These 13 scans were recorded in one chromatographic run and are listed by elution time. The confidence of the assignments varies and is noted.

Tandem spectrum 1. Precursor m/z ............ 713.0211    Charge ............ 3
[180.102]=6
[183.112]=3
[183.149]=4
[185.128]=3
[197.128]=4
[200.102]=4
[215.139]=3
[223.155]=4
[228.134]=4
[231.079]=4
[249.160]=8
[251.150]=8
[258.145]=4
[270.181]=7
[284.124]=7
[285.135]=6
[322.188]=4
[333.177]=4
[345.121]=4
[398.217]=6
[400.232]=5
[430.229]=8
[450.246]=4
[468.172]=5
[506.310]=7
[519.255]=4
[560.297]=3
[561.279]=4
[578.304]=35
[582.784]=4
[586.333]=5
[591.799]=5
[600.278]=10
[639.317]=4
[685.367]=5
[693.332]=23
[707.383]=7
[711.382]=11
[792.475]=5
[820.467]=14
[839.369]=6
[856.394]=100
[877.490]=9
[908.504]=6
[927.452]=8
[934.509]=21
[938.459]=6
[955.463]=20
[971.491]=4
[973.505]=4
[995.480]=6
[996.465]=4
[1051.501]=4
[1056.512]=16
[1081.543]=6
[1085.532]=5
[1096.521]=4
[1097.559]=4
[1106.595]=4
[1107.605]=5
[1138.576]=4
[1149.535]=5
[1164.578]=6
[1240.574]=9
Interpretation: IGVVHGSGIGGM[Oxidation]TVYDQQFR
Posterior probability: 99%
Fragment assignments:
* 228.134 = int. GIG
* 258.145 = int. SGI
* 270.181 = b3+
* 322.188 = y2+
* 450.246 = y3+
* 506.310 = b5+
* 560.297 = y4-H2O+
* 561.279 = y4-NH3+
* 578.304 = y4+
* 591.799 = b13++
* 693.332 = y5+
* 707.383 = b8+
* 792.475 = a9+
* 820.467 = b9+
* 839.369 = y6-NH3+
* 856.394 = y6+
* 877.490 = b10+
* 934.509 = b11+
* 955.463 = y7+
* 1056.512 = y8+
* 1081.543 = b12+
* 1164.578 = b13-H2O+

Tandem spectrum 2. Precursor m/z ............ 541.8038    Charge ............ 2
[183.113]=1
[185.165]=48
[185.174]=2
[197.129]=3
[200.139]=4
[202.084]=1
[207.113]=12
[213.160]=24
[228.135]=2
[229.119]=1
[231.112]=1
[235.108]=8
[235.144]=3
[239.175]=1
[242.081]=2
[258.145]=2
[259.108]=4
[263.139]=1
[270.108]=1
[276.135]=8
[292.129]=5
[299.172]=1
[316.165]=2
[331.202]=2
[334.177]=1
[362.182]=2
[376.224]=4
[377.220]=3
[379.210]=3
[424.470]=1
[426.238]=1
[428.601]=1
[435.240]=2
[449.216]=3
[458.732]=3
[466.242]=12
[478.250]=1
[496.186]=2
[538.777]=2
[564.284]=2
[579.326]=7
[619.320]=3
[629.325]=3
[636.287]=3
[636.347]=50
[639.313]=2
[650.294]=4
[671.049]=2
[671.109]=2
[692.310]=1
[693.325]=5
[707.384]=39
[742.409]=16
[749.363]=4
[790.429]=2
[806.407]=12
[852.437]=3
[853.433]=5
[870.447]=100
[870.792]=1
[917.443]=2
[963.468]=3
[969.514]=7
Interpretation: LVYAGISGFR
Posterior probability: 99%
Fragment assignments:
* 185.165 = a2+
* 207.113 = int. YA-CO
* 213.160 = b2+
* 235.108 = int. YA
* 235.144 = int. VY-CO
* 258.145 = int. GIS
* 263.139 = int. VY
* 292.129 = int. YAG
* 334.177 = int. VYA
* 362.182 = y3-NH3+
* 376.224 = b3+
* 379.210 = y3+
* 449.216 = y4-NH3+
* 466.242 = y4+
* 579.326 = y5+
* 619.320 = y6-NH3+
* 636.347 = y6+
* 707.384 = y7+
* 852.437 = y8-H2O+
* 870.447 = y8+
* 969.514 = y9+

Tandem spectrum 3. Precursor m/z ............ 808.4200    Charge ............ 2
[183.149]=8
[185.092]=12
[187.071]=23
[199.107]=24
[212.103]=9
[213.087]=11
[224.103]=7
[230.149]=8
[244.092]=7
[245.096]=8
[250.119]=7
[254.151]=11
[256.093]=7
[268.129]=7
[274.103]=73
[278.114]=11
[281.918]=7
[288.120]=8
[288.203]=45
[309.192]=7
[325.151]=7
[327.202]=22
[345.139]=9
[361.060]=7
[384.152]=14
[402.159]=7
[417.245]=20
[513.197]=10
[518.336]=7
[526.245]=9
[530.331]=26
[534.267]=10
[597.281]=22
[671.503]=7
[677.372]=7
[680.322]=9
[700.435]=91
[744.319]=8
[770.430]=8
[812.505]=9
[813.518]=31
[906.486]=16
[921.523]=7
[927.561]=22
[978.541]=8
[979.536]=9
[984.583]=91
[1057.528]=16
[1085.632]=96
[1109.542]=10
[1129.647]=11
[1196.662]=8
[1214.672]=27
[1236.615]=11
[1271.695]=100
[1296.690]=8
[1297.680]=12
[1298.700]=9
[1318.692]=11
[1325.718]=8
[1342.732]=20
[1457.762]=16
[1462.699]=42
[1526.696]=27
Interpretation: SADAGETGNLGILELR
Posterior probability: 99%
Fragment assignments:
* 187.071 = int. AD
* 244.092 = int. DAG
* 256.093 = b3-H2O+
* 274.103 = b3+
* 288.120 = int. GET
* 288.203 = y2+
* 345.139 = b4+
* 384.152 = b5-H2O+
* 402.159 = b5+
* 417.245 = y3+
* 513.197 = b6-H2O+
* 530.331 = y4+
* 700.435 = y6+
* 813.518 = y7+
* 927.561 = y8+
* 984.583 = y9+
* 1085.632 = y10+
* 1196.662 = y11-H2O+
* 1214.672 = y11+
* 1271.695 = y12+
* 1342.732 = y13+
* 1457.762 = y14+
Looks chimeric with: GGPSTGLPTKPEQSDLLM[Oxidation]AMYGR (3+), giving b3+ 212.103, y4+ 526.245, y5+ 597.281, y6+ 744.319, y13+ 1526.696

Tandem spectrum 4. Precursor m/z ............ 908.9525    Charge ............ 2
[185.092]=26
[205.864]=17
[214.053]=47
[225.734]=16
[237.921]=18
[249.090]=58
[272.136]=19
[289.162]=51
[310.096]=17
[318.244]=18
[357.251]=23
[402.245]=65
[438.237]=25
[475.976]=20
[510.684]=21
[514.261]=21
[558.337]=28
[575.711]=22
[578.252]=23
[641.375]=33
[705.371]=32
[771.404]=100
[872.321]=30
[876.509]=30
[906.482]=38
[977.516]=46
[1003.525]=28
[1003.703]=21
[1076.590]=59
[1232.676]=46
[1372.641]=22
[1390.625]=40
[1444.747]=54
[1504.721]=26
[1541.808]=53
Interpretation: M[Oxidation]QPPDGVVAGVVNAFGSR
Posterior probability: 90%
Fragment assignments:
* 771.404 = y16++
* 906.482 = y9+
* 977.516 = y10+
* 1003.525 = b11-CH4SO+
* 1076.590 = y11+
* 1232.676 = y13+
* 1444.747 = y15+
* 1541.808 = y16+

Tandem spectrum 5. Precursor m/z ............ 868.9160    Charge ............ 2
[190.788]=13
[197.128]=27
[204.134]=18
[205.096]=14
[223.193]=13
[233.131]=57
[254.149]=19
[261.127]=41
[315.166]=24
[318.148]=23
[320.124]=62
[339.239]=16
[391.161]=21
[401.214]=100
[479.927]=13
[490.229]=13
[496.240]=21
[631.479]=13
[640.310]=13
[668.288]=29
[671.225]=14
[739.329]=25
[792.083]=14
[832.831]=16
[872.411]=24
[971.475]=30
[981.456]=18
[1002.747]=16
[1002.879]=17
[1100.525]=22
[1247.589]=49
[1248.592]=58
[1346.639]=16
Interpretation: FGDAVFEVIENDPER
Posterior probability: 90%
Fragment assignments:
* 205.096 = b2+
* 320.124 = b3+
* 391.161 = b4+
* 401.214 = y3+
* 490.229 = b5+
* 872.411 = y7+
* 971.475 = y8+
* 1100.525 = y9+
* 1247.589 = y10+
* 1248.592 = y10+ iso1

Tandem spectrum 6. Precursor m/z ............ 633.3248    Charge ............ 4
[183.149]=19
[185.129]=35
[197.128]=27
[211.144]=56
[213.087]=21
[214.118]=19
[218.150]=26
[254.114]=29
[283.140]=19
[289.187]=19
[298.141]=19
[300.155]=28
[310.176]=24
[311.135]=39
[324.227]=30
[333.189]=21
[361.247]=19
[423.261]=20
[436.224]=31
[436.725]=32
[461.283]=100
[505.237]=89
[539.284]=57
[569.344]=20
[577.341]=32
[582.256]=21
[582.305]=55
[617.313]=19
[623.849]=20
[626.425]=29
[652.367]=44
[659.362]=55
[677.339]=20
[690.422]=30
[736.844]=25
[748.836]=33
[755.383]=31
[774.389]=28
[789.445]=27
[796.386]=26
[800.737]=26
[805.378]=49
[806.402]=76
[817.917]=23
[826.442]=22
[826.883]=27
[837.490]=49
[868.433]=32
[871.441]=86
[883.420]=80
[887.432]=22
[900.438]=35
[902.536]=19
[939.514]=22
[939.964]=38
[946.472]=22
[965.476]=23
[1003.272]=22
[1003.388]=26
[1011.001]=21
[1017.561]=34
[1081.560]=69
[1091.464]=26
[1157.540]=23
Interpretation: IGAIREALDESDHSDVGILSYAAK
Posterior probability: 90%
Fragment assignments:
* 218.150 = y2+
* 289.187 = y3+
* 300.155 = int. ALD
* 539.284 = y5+
* 652.367 = y6+
* 796.386 = y15++
* 805.378 = b15++
* 806.402 = y23+++
* 883.420 = b17++
* 939.964 = b18++

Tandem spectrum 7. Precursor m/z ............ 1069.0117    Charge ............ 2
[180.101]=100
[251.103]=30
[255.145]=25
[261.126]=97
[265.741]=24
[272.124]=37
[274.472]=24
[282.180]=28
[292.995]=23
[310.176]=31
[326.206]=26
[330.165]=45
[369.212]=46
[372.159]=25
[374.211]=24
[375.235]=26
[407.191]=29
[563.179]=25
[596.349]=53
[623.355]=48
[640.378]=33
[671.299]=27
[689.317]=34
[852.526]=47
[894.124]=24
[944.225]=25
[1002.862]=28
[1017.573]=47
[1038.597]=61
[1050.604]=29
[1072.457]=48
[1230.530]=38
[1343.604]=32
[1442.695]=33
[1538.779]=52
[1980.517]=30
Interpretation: IM[Oxidation]LGTYVLSAGYYDTYYK
Posterior probability: 90%
Fragment assignments:
* 261.126 = b2+
* 310.176 = y2+
* 374.211 = b3+
* 671.299 = y5-H2O+
* 689.317 = y5+
* 1072.457 = y8+
* 1230.530 = y10+
* 1343.604 = y11+
* 1442.695 = y12+

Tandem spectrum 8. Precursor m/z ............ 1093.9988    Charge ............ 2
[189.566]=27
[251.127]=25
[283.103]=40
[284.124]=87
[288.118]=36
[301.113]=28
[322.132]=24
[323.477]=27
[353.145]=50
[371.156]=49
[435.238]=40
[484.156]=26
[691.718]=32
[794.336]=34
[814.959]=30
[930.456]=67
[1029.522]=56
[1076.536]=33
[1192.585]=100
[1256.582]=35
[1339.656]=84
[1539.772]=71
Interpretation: QGDPGESIFYVSLEDDLM[Oxidation]R
Posterior probability: 60%
Fragment assignments:
* 283.103 = b3-H2O+
* 301.113 = b3+
* 435.238 = y3+
* 794.336 = y6+
* 930.456 = y8-CH4SO+
* 1029.522 = y9-CH4SO+
* 1192.585 = y10-CH4SO+
* 1256.582 = y10+
* 1339.656 = y11-CH4SO+
* 1539.772 = y13-CH4SO+

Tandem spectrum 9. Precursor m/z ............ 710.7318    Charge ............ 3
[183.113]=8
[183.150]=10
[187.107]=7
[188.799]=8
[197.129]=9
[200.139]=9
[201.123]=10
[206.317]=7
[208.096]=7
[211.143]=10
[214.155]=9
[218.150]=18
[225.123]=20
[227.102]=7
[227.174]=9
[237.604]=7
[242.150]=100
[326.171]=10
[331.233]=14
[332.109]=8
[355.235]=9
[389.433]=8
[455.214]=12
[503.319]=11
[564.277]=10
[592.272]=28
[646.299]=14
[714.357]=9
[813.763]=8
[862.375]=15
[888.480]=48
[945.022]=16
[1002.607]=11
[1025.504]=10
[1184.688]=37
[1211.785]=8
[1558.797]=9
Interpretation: IQIPLDEHPTIEQLTALAK
Posterior probability: 90%
Fragment assignments:
* 183.150 = int. IP-CO
* 200.139 = y2-H2O+
* 201.123 = y2-NH3+
* 211.143 = int. IP
* 214.155 = a2+
* 218.150 = y2+
* 225.123 = b2-NH3+
* 242.150 = b2+
* 326.171 = int. PLD
* 331.233 = y3+
* 355.235 = b3+
* 455.214 = int. PLDE
* 503.319 = y5+
* 592.272 = int. PLDEH
* 888.480 = y16++
* 945.022 = y17++
* 1184.688 = y11+

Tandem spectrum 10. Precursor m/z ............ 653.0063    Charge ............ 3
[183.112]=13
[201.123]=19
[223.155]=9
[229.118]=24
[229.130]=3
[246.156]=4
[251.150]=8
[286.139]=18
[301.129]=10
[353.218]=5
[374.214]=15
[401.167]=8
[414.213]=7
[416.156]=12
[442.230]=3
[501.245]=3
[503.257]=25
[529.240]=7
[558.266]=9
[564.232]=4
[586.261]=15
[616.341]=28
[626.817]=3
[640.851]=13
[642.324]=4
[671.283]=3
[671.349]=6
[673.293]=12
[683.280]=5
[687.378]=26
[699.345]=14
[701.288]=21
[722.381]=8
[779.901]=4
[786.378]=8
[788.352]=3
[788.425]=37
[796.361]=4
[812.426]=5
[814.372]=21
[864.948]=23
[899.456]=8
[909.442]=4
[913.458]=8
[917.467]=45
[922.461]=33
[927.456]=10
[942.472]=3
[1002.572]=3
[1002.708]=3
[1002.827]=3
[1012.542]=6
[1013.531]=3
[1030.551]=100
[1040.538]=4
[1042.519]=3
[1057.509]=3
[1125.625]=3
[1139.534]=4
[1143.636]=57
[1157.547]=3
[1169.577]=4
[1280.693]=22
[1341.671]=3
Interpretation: IDGLDYHILETALEQAR
Posterior probability: 99%
Fragment assignments:
* 201.123 = a2+
* 223.155 = int. HI-CO
* 229.118 = b2+
* 229.130 = y2-NH3+
* 246.156 = y2+
* 251.150 = int. HI
* 286.139 = b3+
* 301.129 = int. YH
* 374.214 = y3+
* 401.167 = int. DGLD
* 414.213 = int. YHI
* 416.156 = int. DYH
* 442.230 = int. ALEQ
* 503.257 = y4+
* 529.240 = int. LDYH
* 616.341 = y5+
* 626.817 = b11-H2O++
* 640.851 = y11++
* 687.378 = y6+
* 722.381 = y12++
* 779.901 = y13++
* 786.378 = a7+
* 788.425 = y7+
* 796.361 = b7-H2O+
* 814.372 = b7+
* 864.948 = y15++
* 899.456 = y8-H2O+
* 909.442 = b8-H2O+
* 913.458 = y16-H2O++
* 917.467 = y8+
* 922.461 = y16++
* 927.456 = b8+
* 1012.542 = y9-H2O+
* 1013.531 = y9-NH3+
* 1030.551 = y9+
* 1040.538 = b9+
* 1125.625 = y10-H2O+
* 1143.636 = y10+
* 1169.577 = b10+
* 1280.693 = y11+
* 1341.671 = b12+

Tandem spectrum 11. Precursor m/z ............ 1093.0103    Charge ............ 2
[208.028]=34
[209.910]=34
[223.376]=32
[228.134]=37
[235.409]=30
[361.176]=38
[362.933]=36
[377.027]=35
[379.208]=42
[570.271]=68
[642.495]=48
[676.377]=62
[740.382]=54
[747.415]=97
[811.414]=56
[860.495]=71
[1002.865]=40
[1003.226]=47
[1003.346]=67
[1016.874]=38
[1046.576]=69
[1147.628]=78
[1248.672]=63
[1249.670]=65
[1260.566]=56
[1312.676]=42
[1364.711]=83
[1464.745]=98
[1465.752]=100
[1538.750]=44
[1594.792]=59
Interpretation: GGLNDAETDTTWLAGITM[Oxidation]RF
Posterior probability: 90%
Fragment assignments:
* 228.134 = b3+
* 570.271 = y4+
* 676.377 = y6-CH4SO+
* 740.382 = y6+
* 747.415 = y7-CH4SO+
* 811.414 = y7+
* 860.495 = y8-CH4SO+
* 1046.576 = y9-CH4SO+
* 1147.628 = y10-CH4SO+
* 1248.672 = y11-CH4SO+
* 1249.670 = y11-CH4SO+ iso1
* 1312.676 = y11+
* 1464.745 = y13-CH4SO+
* 1465.752 = y13-CH4SO+ iso1

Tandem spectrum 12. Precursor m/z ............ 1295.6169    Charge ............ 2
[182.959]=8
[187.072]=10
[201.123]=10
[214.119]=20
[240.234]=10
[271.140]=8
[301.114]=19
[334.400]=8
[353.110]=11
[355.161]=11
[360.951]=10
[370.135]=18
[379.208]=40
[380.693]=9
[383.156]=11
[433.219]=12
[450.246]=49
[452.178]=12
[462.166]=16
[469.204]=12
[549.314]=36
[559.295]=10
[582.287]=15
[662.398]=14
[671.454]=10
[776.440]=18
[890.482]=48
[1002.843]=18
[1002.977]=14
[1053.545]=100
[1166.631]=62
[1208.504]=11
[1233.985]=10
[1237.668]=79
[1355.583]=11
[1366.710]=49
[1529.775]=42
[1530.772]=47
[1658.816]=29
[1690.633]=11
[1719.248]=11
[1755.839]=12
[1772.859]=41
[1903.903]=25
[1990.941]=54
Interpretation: VNGESISMNEYEALYNNIVAGFR
Posterior probability: 99%
Fragment assignments:
* 187.072 = int. GE
* 201.123 = int. SI
* 214.119 = b2+
* 271.140 = b3+
* 301.114 = int. NGE
* 379.208 = y3+
* 383.156 = b4-NH3+
* 433.219 = y4-NH3+
* 450.246 = y4+
* 462.166 = int. SMNE
* 469.204 = b5-H2O+
* 549.314 = y5+
* 582.287 = b6-H2O+
* 662.398 = y6+
* 776.440 = y7+
* 890.482 = y8+
* 1053.545 = y9+
* 1166.631 = y10+
* 1237.668 = y11+
* 1366.710 = y12+
* 1529.775 = y13+
* 1530.772 = y13+ iso1
* 1658.816 = y14+
* 1755.839 = y15-NH3+
* 1772.859 = y15+
* 1903.903 = y16+
* 1990.941 = y17+

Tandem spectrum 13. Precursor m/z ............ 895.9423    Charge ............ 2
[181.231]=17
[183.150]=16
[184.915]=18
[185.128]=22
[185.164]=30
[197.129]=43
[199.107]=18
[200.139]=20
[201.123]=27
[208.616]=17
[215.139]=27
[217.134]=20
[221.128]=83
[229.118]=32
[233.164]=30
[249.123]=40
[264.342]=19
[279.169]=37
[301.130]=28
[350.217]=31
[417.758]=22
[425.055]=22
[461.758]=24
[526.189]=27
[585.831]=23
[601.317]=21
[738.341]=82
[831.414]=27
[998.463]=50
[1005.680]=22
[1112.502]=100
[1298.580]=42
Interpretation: IVHSGEDPYNWLTFI
Posterior probability: 90%
Fragment assignments:
* 185.164 = a2+
* 279.169 = y2+
* 350.217 = b3+
* 738.341 = b7+
* 998.463 = b9+
* 1112.502 = b10+
* 1298.580 = b11+

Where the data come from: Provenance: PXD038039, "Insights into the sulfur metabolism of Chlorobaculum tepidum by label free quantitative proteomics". The biological material was derived from Chlorobaculum tepidum TLS. Sample conditions: material: whole cell lysate; time: 40 hours post incubation. Digested with trypsin. Fragmentation mode: HCD.